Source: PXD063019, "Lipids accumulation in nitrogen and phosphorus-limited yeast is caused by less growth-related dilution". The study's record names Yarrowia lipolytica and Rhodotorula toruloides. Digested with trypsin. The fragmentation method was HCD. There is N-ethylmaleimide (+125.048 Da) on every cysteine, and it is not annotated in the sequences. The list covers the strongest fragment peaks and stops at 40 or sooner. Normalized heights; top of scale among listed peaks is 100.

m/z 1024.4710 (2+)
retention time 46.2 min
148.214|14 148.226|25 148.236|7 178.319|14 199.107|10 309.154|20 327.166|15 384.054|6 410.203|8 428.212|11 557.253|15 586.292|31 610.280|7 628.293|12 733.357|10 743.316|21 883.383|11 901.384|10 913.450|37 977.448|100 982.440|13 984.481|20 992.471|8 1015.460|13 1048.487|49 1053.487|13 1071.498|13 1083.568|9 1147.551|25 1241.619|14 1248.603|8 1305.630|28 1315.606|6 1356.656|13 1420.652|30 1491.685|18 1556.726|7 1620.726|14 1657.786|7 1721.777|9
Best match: PTQTEADGTVAPM(ox)FPNEAR
Confidence in the match: fairly confident
Competing matches: n/a
Modified residues: oxidation on M13 | Molecular formula: C86H134N24O32S | Error: -2.1 ppm | Matched intensity: 88% | Bond coverage: 12 of 18 | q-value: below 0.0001 | Stretches of unproven order: P1-T2, P12-M13, P15-R19
Matched peaks:
148.214|14[none] 148.226|25[none] 148.236|7[none] 178.319|14[none] 199.107|10[b2] 309.154|20[b3-H2O] 327.166|15[b3] 384.054|6[none] 410.203|8[b4-H2O] 428.212|11[b4] 557.253|15[b5] 586.292|31[y5] 610.280|7[b6-H2O] 628.293|12[b6] 733.357|10[y6] 743.316|21[b7] 883.383|11[b9-H2O] 901.384|10[b9] 913.450|37[y8-CH4SO] 977.448|100[y8] 982.440|13[b10-H2O] 984.481|20[y9-CH4SO] 992.471|8[precursor-CH4SO++] 1015.460|13[precursor-H2O++] 1048.487|49[y9] 1053.487|13[b11-H2O] 1071.498|13[b11] 1083.568|9[none] 1147.551|25[y10] 1241.619|14[y12-CH4SO] 1248.603|8[y11] 1305.630|28[y12] 1315.606|6[none] 1356.656|13[y13-CH4SO] 1420.652|30[y13] 1491.685|18[y14] 1556.726|7[y15-CH4SO] 1620.726|14[y15] 1657.786|7[y16-CH4SO] 1721.777|9[y16]